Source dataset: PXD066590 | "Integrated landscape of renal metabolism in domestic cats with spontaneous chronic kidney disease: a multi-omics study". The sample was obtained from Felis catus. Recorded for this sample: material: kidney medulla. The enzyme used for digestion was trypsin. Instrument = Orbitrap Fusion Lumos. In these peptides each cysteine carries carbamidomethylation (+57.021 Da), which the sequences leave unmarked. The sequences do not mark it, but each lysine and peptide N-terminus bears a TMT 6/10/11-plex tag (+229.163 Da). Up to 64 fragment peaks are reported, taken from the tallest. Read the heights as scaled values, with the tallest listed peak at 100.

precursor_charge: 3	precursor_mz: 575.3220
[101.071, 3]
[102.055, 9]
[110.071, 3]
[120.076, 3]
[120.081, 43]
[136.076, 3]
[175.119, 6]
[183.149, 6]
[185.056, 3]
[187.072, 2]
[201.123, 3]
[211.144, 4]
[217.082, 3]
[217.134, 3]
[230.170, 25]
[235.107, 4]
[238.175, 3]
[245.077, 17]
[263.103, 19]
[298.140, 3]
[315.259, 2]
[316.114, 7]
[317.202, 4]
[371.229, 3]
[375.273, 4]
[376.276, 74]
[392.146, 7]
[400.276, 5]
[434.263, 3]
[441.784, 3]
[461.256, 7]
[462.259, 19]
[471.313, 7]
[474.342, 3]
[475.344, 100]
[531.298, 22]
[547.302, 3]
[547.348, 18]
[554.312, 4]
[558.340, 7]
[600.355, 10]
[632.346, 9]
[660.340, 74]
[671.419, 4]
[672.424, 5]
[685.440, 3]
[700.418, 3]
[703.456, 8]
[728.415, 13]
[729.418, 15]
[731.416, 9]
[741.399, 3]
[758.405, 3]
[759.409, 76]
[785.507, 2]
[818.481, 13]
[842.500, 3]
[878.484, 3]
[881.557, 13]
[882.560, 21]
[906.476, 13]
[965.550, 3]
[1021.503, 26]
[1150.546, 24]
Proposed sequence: SVDEVFDEVVK (very strong, 99%)
Modified residues: only the fixed ones
Monoisotopic mass: 1722.9446 Da
Error: -0.2 ppm
Share of listed intensity explained: 72%
From protein: UMP-CMP kinase (CMPK1, A0ABI7ZKT1)
Protein's organism: Felis catus
Peak identities: y2 = 475.34; b5 = 759.41; b4 = 660.34; y1 = 376.28; immonium F = 120.08; b7 = 1021.50; tag ion = 230.17; b8 = 1150.55; b3 = 531.30; internal-FD = 263.10; internal-DE = 245.08; b6 = 906.48; y5 = 818.48; a5 = 731.42; immonium E = 102.06; a4 = 632.35; y4 = 703.46; internal-FDE = 392.15; b1 = 317.20; internal-FD-CO = 235.11; b5-H2O = 741.40; y6 = 965.55; y4-H2O = 685.44; internal-DE-CO = 217.08; a6 = 878.48; y2^2 = 238.18